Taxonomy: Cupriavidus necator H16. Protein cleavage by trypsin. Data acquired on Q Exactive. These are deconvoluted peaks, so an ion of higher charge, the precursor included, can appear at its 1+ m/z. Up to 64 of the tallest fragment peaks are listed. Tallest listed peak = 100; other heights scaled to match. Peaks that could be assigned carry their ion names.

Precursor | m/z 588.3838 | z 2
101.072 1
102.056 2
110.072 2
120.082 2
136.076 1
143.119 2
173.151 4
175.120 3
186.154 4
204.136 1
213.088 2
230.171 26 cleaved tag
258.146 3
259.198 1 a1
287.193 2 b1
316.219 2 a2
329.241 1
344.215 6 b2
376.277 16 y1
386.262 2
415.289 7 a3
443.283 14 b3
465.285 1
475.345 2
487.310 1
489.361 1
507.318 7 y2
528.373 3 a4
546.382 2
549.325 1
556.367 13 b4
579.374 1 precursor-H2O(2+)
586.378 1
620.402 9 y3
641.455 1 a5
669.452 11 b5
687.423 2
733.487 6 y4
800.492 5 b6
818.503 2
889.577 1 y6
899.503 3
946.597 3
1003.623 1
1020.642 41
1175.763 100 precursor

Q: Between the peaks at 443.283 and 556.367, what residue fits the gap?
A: The residue matching the gap of 113.084 is leucine or isoleucine (L/I), residue mass 113.084.

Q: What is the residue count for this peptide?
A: Residue count: 7.

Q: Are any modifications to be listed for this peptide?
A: Yes, a TMT 6/10/11-plex tag on the N-terminus and a TMT 6/10/11-plex tag on K7.

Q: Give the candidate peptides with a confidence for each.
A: [+229.1629]-GGVILMK[+229.1629], almost certain

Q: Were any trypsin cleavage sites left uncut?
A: There are none.